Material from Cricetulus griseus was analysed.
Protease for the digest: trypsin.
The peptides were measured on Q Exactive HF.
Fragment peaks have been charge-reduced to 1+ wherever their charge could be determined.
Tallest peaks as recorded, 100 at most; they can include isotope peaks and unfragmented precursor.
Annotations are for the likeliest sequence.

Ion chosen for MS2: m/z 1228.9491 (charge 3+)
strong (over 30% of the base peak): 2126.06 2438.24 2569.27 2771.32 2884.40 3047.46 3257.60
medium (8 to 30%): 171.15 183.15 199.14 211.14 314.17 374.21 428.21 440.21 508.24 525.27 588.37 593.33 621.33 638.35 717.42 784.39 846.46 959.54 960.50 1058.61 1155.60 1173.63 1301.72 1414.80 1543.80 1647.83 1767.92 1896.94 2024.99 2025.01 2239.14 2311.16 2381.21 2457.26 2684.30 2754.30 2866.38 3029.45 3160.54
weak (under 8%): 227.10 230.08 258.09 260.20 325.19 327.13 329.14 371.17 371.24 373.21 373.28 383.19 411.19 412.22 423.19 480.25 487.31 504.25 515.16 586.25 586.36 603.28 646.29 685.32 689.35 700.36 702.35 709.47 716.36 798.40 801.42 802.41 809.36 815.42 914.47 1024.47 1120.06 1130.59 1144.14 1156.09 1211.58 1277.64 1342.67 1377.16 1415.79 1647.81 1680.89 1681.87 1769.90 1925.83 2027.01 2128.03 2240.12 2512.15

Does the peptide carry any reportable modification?
No, none.

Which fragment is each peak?
y2 +LK (260.20) | y3 +I (373.28) | y4 +N (487.31) | y5 +T (588.37) | y6 +E (717.42) | y7 +E (846.46) | y8 +L (959.54) | y9 +V (1058.61) | y10 +D (1173.63) | y11 +Q (1301.72) | y12 +L (1414.80) | y13 +E (1543.80) | y14 +H (1680.89) | y15 +S (1767.92) | y16 +E (1896.94) | y18 +GA (2025.01) | y19 +T (2126.06) | y20 +L (2239.14) | y20++ (1120.06) | y21++ +A (1155.60) | y22 +A (2381.21) | y23 +G (2438.24) | y24 +M (2569.27) | y25 +D (2684.30) | y25++ (1342.67) | y26 +S (2771.32) | y27 +L (2884.40) | y28 +Y (3047.46) | y29 +I (3160.54) | y30 +P (3257.60) | b2 +VV (199.14) | b3 +D (314.17) | b4 +N (428.21) | b5 +P (525.27) | b6 +I (638.35) | b7 +Y (801.42) | b24 (2512.15) | y26-NH3 (2754.30) | y26-H2O++ (1377.16) | y27-H2O (2866.38) | y28-H2O (3029.45) | b4-NH3 (411.19) | b5-NH3 (508.24) | b6-NH3 (621.33) | b7-NH3 (784.39) | a2 (171.15) | int PI-CO (183.15) | int PI (211.14) | int DN (230.08) | int NPI (325.19) | int DNP (327.13) | int VDN (329.14) | int PIY (374.21) | int DNPI (440.21) | int PIYLSD (689.35) | y21++ iso1 (1156.09)

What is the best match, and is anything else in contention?
VVDNPIYLSDMGAALTGAESHELQDVLEETNILK (prob. 99%)

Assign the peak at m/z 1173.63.
m/z 1173.63 is identified as y10, representing the last 10 residues (DVLEETNILK), charge 1+.

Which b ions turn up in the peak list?
b2, b3, b4, b5, b6, b7 and b24.

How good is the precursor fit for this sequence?
+0.4 ppm, based on a calculated m/z of 1228.9486.

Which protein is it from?
Lon protease homolog, mitochondrial (Lonp1, A0A9J7G0I4), residues 324 to 357.